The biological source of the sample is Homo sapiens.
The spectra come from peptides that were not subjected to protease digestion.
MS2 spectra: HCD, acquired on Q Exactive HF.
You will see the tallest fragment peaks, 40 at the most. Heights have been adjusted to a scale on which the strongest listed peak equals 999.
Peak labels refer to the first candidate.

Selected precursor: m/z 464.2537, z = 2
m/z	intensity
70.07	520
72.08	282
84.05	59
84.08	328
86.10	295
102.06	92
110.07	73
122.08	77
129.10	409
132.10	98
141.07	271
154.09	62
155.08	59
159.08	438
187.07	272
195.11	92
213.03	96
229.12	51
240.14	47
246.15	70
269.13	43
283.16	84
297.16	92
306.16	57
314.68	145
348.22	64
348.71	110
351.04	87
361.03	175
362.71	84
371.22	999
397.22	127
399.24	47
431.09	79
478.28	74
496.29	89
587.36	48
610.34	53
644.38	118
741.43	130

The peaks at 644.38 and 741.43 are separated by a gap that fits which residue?
Gap of 97.05 observed, consistent with residue mass 97.05 for proline (P).

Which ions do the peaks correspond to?
ion	m/z
y1	132.10
y2	246.15
y5	587.36
y6	644.38
y7	741.43
y7^2+	371.22
b2	187.07
y2-NH3	229.12
y7-NH3^2+	362.71
a2	159.08
internal PG	155.08
internal PGN	269.13
internal PGNK	397.22
internal GNKV	399.24
internal PGNKV	496.29
internal PGNKVN	610.34
P immonium	70.07
V immonium	72.08
E-H2O immonium	84.05
K-NH3 immonium	84.08
L/I immonium	86.10
E immonium	102.06

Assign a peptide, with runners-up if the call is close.
1. GEPGNKVNL [very likely, 95%]

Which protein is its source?
Peroxiredoxin-5, mitochondrial (PRDX5, P30044), residues 70 to 78.

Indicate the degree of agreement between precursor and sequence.
The calculated m/z comes out at 464.2483, for an error of +11.5 ppm.

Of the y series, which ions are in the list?
y1, y2, y5, y6 and y7.